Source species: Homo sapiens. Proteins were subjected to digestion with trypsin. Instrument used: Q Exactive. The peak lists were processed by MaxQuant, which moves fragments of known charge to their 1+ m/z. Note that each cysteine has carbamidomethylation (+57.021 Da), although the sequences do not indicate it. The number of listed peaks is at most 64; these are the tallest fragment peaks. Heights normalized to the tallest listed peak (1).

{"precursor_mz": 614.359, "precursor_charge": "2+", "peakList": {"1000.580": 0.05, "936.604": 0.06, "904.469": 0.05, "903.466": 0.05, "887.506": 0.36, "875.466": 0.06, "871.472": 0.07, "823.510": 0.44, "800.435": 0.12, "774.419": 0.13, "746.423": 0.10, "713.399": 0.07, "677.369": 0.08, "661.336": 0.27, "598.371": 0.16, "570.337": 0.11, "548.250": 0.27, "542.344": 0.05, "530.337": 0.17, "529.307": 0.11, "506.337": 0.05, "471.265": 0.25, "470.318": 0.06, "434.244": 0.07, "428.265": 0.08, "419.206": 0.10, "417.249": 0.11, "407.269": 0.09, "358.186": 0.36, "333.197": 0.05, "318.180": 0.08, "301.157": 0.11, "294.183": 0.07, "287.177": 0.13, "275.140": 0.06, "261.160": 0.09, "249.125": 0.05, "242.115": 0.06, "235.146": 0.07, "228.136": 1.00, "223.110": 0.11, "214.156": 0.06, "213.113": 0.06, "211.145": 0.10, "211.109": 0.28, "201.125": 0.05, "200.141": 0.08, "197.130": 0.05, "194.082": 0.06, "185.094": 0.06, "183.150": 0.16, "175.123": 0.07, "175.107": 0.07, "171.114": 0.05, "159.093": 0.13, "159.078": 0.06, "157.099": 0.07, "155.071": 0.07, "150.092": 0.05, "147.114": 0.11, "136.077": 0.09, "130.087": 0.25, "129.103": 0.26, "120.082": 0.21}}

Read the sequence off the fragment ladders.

The precursor ion at m/z 614.359 carries charge 2+, so its neutral mass is 1226.703 Da.

y-ion series, C-terminus onward, starting at 19.018 (water plus a proton):
y1 147.114: +128.096 = K
y2 261.160: +114.046 = N
y3 318.180: +57.020 = G
y4 417.249: +99.069 = V
y5 530.337: +113.088 = L/I
y6 677.369: +147.032 = M(+15.99)
y8 887.506: +210.137 = a mass that would fit L/I + P
y9 1000.580: +113.074 = L/I
What is left from the last y ion to MH+: 227.13 = a mass that would fit A + R, or L/I + N, or Q + V

Partial sequence: (227.13 Da)L(210.137 Da)M(ox)LVGNK. Each L may be isoleucine.

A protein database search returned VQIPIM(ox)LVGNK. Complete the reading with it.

- VQ: calculated 227.127, observed 227.13
- PI: calculated 210.137, observed 210.137
The whole peptide comes to 1226.706 Da, against 1226.703 measured.

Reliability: high
Marked peaks: 129.103 [y1-H2O] | 130.087 [y1-NH3] | 147.114 [y1] | 200.141 [a2] | 211.109 [b2-NH3] | 228.136 [b2] | 261.160 [y2] | 301.157 [y3-NH3] | 318.180 [y3] | 417.249 [y4] | 471.265 [internal IPIM(ox)] | 530.337 [y5] | 570.337 [internal PIM(ox)LV] | 677.369 [y6] | 823.510 [y8-CH4SO] | 887.506 [y8] | 1000.580 [y9]